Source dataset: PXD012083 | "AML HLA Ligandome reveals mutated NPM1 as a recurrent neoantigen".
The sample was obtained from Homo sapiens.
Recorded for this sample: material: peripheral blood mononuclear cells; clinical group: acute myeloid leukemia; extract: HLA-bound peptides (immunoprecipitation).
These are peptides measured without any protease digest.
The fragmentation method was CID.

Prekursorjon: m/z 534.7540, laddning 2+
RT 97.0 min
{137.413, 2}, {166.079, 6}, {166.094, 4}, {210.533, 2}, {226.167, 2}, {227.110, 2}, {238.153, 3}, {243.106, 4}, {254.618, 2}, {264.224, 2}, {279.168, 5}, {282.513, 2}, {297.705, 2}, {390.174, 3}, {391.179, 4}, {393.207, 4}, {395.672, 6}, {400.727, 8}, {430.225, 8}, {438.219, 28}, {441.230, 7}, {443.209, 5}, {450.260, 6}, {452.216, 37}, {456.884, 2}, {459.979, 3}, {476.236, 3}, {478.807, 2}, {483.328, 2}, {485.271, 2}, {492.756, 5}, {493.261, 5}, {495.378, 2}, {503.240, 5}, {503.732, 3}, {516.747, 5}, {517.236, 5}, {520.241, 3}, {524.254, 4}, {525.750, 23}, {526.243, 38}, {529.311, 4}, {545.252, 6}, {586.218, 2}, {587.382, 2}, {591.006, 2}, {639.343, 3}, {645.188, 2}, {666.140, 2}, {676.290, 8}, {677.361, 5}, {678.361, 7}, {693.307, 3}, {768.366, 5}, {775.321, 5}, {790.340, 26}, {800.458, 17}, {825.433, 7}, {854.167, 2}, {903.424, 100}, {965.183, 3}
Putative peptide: KTAEDMNLF - high
Modified residues: none | Intensity explained: 56% | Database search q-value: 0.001 | Source protein: Acyl-CoA 6-desaturase (FADS2, O95864) | Measured neutral mass: 1067.493 Da | Residues the ladder does not order: K1-E4
Annotated peaks: 279.168 is y2, 393.207 is y3, 395.672 is b7(2+), 430.225 is b4, 443.209 is b8-H2O(2+), 452.216 is b8(2+), 524.254 is y4, 525.750 is p-H2O(2+), 526.243 is p-NH3(2+), 545.252 is b5, 676.290 is b6, 790.340 is b7, 903.424 is b8